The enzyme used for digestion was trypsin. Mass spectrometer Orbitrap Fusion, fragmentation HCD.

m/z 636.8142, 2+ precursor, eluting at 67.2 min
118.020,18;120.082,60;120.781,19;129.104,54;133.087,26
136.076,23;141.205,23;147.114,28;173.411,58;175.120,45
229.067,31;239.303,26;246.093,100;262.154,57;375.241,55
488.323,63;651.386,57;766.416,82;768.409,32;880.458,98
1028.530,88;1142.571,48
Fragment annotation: 120.08 F immonium; 136.08 Y immonium; 175.12 y1; 229.07 b2-NH3; 246.09 b2; 262.15 y2; 375.24 y3; 488.32 y4; 651.39 y5; 766.42 y6; 880.46 y7
Proposed peptide: MNFNDYIISR, probability 99%
Modifications: none | Molecular formula: C56H85N15O17S | Error: +13.3 ppm | Explained intensity: 61% | Cleavages seen: 8 of 9 | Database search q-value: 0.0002 | Measured neutral mass: 1271.614 Da | Order not fixed by the main ion series: M1-N2